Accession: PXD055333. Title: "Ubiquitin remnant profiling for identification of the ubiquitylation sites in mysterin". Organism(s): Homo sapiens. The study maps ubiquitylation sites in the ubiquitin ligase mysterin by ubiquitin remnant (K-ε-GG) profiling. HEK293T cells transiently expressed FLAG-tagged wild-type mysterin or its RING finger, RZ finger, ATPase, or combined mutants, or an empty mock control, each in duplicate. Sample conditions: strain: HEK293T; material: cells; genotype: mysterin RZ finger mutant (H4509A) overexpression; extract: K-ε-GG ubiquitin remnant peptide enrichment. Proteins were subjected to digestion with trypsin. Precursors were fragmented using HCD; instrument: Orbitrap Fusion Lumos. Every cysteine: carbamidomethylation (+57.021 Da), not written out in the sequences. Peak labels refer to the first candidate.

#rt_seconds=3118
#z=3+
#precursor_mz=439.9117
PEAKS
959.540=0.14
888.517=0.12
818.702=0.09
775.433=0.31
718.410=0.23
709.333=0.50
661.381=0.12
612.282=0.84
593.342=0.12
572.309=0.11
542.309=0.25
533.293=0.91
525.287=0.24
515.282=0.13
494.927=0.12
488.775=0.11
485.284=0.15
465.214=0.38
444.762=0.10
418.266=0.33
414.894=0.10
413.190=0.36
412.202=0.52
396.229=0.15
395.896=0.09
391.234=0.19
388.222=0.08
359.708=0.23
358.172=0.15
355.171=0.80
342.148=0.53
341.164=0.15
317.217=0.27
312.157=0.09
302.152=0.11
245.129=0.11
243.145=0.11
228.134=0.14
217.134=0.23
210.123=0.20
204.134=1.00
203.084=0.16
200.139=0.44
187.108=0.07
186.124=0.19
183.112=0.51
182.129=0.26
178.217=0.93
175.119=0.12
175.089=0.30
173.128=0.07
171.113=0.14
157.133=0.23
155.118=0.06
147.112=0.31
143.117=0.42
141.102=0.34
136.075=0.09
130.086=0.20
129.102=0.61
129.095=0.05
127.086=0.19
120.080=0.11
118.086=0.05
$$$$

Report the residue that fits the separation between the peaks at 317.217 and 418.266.
That is a gap of 101.049, so it matches threonine (T) (residue mass 101.048).

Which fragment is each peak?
{"y2": 204.13, "y5": 533.29, "y1-H2O": 129.10, "b3-NH3": 342.15, "b4-H2O": 412.20, "a2": 200.14, "b4-NH3": 413.19, "y4": 418.27, "y6": 775.43, "y1": 147.11, "y3": 317.22, "b5-H2O": 525.29, "b2-H2O": 210.12, "y1-NH3": 130.09, "y2-H2O": 186.12, "b3-H2O": 341.16, "y8": 959.54, "b2": 228.13, "y5-H2O": 515.28, "y7": 888.52, "VMA internal": 302.15, "y7^2": 444.76, "y6^2": 388.22, "y2-NH3": 187.11}

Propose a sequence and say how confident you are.
QVMALK[GG]DTIGK
Confidence: almost certain

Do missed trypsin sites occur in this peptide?
None were missed.

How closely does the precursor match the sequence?
That is an error of +0.8 ppm, since the calculated m/z is 439.9114.